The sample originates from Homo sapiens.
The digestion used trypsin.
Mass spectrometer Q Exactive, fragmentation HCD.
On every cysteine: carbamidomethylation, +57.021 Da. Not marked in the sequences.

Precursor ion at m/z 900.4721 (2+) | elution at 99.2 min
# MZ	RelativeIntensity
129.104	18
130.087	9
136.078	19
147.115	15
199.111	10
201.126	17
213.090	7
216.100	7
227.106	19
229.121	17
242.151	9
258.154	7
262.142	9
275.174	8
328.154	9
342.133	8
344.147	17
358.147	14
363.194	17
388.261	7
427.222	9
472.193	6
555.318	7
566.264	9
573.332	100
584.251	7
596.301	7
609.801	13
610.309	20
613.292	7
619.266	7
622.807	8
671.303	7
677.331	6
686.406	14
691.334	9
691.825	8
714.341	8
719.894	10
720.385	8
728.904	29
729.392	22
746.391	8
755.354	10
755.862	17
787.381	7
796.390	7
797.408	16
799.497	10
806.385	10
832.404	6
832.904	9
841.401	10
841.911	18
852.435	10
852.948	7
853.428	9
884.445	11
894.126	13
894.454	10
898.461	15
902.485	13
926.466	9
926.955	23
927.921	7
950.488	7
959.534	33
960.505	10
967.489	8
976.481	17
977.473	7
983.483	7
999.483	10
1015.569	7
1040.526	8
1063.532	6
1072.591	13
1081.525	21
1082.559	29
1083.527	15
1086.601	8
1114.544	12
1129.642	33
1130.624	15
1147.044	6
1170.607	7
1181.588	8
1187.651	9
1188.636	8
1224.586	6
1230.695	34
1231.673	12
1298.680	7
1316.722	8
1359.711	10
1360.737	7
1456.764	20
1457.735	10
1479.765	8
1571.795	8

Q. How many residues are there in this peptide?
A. 16 amino acid residues.

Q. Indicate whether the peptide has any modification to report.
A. None.

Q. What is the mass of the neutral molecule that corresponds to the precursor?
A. Taking the proton mass 1.00728 off the m/z and then multiplying by 2 gives 1798.930 Da.

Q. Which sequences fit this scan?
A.
- VEDPETGLCLLPLTDK, 0.99

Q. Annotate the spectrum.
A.
147.115 y1
262.142 y2
363.194 y3
573.332 y5
686.406 y6
799.497 y7
959.534 y8
1072.591 y9
1129.642 y10
1230.695 y11
1359.711 y12
1456.764 y13
728.904 y13²⁺
1571.795 y14
229.121 b2
344.147 b3
671.303 b6
841.401 b8
129.104 y1-H2O
130.087 y1-NH3
555.318 y5-H2O
719.894 y13-H2O²⁺
720.385 y13-NH3²⁺
841.911 y15-H2O²⁺
201.126 a2
328.154 internal-PET
342.133 internal-EDP
427.222 internal-PLTD